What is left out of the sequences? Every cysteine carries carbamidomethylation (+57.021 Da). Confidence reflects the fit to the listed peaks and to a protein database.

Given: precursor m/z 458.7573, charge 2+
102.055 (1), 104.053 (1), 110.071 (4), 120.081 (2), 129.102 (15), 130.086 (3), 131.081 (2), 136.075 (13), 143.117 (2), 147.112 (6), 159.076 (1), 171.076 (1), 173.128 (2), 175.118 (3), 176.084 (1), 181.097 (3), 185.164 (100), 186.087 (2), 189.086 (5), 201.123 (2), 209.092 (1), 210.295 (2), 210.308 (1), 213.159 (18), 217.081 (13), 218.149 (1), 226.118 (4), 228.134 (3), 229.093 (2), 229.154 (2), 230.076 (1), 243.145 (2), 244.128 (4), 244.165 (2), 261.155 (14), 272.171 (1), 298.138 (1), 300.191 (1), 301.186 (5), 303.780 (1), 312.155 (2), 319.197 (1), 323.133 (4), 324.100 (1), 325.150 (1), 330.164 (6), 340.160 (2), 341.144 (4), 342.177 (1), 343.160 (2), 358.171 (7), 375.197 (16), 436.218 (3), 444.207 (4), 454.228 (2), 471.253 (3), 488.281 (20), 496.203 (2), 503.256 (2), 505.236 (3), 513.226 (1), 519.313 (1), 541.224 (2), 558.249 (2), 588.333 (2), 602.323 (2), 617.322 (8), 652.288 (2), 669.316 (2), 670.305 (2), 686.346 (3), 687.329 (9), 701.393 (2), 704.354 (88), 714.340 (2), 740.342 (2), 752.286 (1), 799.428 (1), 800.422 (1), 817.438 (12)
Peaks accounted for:
  147.11 y1
  261.16 y2
  375.20 y3
  488.28 y4
  617.32 y5
  704.35 y6
  817.44 y7
  213.16 b2
  300.19 b3
  129.10 y1-H2O
  130.09 y1-NH3
  243.15 y2-H2O
  244.13 y2-NH3
  358.17 y3-NH3
  471.25 y4-NH3
  686.35 y6-H2O
  687.33 y6-NH3
  799.43 y7-H2O
  185.16 a2
  173.13 internal-IS-CO
  189.09 internal-SE-CO
  201.12 internal-IS
  217.08 internal-SE
  228.13 internal-LN
  229.09 internal-NN
  312.16 internal-ISE-H2O
  330.16 internal-ISE
  342.18 internal-LNN
  444.21 internal-SELN
  102.06 Imm-E
Peptide: VISELNNK, 0.98
Mods: none
Elemental formula: C39H69N11O14
Theoretical neutral mass: 915.5025 Da
Mass error: -2.7 ppm

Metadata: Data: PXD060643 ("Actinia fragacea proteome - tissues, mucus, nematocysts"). The biological material was derived from Actinia fragacea. Conditions of this sample: extract: SDT buffer protein extract, trypsin digest. Cleavage enzyme: trypsin. Precursors were fragmented using HCD; instrument: Q Exactive HF.